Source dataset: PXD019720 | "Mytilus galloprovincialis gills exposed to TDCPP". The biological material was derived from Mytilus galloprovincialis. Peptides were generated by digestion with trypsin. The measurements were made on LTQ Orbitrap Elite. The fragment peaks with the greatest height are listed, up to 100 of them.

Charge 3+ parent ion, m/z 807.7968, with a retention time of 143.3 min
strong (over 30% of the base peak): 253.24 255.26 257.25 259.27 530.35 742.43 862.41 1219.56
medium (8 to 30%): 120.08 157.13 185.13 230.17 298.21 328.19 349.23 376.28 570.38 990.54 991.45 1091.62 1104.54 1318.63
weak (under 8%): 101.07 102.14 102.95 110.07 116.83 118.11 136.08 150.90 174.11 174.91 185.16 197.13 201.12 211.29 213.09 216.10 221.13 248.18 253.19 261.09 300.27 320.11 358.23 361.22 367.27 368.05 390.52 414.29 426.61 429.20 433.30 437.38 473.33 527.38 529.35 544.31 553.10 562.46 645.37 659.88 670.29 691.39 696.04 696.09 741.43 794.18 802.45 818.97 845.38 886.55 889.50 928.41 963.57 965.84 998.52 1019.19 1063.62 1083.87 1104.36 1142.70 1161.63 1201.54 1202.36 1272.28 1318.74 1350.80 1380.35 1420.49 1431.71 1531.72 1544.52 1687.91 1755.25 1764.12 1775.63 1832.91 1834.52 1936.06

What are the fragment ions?
376.28 is y1+, 433.30 is y2+, 530.35 is y3+, 645.37 is y4+, 742.43 is y5+, 889.50 is y6+, 990.54 is y7+, 963.57 is b4+, 1091.62 is b5+, 1318.74 is b7+, 659.88 is b7++, 1063.62 is a5+, 101.07 is imm Q, 120.08 is imm F, 230.17 is intact tag

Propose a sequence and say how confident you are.
(tmt)-DK(tmt)FNQVQITFPDPGK(tmt) [0.99]

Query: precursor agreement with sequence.
Theoretical m/z = 807.7964, thus error = +0.6 ppm.

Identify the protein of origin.
K Homology domain-containing protein (MGAL_10B007732, A0A8B6CAW3), residues 525 to 539; it is shared, with other genes numbering 1.

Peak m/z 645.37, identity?
What appears at m/z 645.37 is y4+, namely the last 4 residues (DPGK), charge 1+.